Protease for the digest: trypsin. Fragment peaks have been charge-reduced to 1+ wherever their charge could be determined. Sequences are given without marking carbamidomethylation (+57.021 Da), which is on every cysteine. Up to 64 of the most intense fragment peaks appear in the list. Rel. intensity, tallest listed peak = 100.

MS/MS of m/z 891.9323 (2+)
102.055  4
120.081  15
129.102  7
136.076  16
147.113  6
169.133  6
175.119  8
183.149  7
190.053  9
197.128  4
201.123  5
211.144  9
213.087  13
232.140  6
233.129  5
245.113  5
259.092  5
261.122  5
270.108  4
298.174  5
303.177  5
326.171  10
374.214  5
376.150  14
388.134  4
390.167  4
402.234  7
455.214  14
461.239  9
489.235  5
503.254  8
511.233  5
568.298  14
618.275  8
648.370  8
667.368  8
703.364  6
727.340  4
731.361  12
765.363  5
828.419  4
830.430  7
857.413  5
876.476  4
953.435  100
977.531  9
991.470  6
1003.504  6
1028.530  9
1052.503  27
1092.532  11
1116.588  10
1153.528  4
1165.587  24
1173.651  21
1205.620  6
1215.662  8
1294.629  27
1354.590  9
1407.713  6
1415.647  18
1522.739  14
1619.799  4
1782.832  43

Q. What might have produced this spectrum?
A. {"YPDIELVPEEEFFR": "99%"}

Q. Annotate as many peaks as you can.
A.
- y1, 175.12
- y5, 727.34
- y7, 953.44
- y8, 1052.50
- y9, 1165.59
- y10, 1294.63
- y11, 1407.71
- y12, 1522.74
- y13, 1619.80
- b2, 261.12
- b3, 376.15
- b4, 489.24
- b5, 618.28
- b6, 731.36
- b7, 830.43
- a2, 233.13
- a4, 461.24
- a6, 703.36
- internal VP-CO, 169.13
- internal VP, 197.13
- internal PD, 213.09
- internal EE, 259.09
- internal PDI, 326.17
- internal EEE, 388.13
- internal PDIE, 455.21
- internal PDIEL, 568.30
- internal PDIELV, 667.37
- immonium E, 102.06
- immonium F, 120.08
- immonium Y, 136.08

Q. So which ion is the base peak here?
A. The signal at m/z 953.435 corresponds to y7, namely the last 7 residues (PEEEFFR), charge 1+.

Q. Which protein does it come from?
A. THO complex subunit 5B (LOC104240433, A0A1U7Y466, Nicotiana sylvestris), residues 122 to 135 (not unique: other genes encoding it, 3).